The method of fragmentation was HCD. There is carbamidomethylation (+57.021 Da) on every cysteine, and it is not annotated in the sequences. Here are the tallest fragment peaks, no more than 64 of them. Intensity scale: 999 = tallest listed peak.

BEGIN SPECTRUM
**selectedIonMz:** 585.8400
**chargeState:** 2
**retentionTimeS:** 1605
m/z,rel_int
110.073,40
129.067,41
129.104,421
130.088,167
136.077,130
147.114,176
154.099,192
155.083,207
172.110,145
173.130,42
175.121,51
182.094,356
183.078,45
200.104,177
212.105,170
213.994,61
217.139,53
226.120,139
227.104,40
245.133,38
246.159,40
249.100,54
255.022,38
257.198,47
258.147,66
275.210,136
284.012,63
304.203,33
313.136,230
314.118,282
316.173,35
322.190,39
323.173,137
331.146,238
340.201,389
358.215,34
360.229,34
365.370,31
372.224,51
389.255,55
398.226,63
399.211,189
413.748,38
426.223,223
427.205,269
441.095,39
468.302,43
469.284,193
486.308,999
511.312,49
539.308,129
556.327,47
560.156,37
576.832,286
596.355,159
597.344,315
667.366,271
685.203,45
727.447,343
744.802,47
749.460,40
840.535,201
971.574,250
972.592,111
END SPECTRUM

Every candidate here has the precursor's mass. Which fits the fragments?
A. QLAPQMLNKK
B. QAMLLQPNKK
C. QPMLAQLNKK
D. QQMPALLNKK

QAMLLQPNKK (B).

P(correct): 0.99
Fragment annotation: 486.308 y_4; 129.104 y_1-H2O; 340.201 internal PNK; 182.094 b_2-H2O; 727.447 y_6; 597.344 y_5-NH3; 576.832 parent-H2O^2+; 314.118 b_3-NH3; 667.366 b_6-H2O; 427.205 b_4-NH3; 971.574 y_8; 331.146 b_3; 313.136 b_3-H2O; 426.223 b_4-H2O; 840.535 y_7; 469.284 y_4-NH3; 200.104 b_2; 147.114 y_1; 212.105 internal PN; 130.088 y_1-NH3; 172.110 a_2; 226.120 internal QP; 275.210 y_2; 539.308 b_5-H2O; 389.255 y_3; 217.139 internal ML-CO; 372.224 y_3-NH3; 257.198 y_2-H2O; 183.078 b_2-NH3; 245.133 internal ML; 316.173 internal AML